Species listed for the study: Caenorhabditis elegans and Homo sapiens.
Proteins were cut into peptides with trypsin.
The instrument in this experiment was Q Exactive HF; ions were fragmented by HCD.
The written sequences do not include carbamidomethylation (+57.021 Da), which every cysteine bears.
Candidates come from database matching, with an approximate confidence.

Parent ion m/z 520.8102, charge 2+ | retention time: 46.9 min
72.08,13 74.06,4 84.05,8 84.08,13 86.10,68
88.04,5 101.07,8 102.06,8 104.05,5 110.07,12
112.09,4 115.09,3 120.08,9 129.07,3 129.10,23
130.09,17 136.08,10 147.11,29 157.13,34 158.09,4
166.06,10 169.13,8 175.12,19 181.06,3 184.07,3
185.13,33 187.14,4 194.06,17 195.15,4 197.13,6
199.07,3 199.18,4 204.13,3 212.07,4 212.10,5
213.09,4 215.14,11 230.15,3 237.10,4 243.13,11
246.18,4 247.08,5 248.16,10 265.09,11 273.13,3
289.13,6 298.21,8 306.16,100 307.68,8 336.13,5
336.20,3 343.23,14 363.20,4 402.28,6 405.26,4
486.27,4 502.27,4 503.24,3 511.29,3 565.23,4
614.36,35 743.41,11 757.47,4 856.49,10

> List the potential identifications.
* ALLEPDRVK (prob. 98%)

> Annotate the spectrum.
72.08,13[immonium V] 74.06,4[?] 84.05,8[immonium E-H2O] 84.08,13[immonium K-NH3] 86.10,68[immonium L/I]
88.04,5[immonium D] 101.07,8[?] 102.06,8[immonium E] 104.05,5[?] 110.07,12[?]
112.09,4[immonium R-NH3] 115.09,3[?] 120.08,9[?] 129.07,3[?] 129.10,23[y1-H2O+]
130.09,17[y1-NH3+] 136.08,10[?] 147.11,29[y1+] 157.13,34[a2+] 158.09,4[?]
166.06,10[?] 169.13,8[?] 175.12,19[?] 181.06,3[?] 184.07,3[?]
185.13,33[b2+] 187.14,4[?] 194.06,17[?] 195.15,4[?] 197.13,6[?]
199.07,3[?] 199.18,4[?] 204.13,3[?] 212.07,4[?] 212.10,5[?]
213.09,4[?] 215.14,11[?] 230.15,3[?] 237.10,4[?] 243.13,11[?]
246.18,4[y2+] 247.08,5[?] 248.16,10[?] 265.09,11[?] 273.13,3[?]
289.13,6[?] 298.21,8[b3+] 306.16,100[?] 307.68,8[y5++] 336.13,5[?]
336.20,3[?] 343.23,14[?] 363.20,4[y6-H2O++] 402.28,6[y3+] 405.26,4[?]
486.27,4[?] 502.27,4[?] 503.24,3[?] 511.29,3[?] 565.23,4[?]
614.36,35[y5+] 743.41,11[y6+] 757.47,4[?] 856.49,10[y7+]

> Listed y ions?
y1, y2, y3, y5, y6 and y7.

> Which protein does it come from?
Glucosidase 2 subunit beta (CELE_ZK1307.8, G5EC87, Caenorhabditis elegans), residues 176 to 184.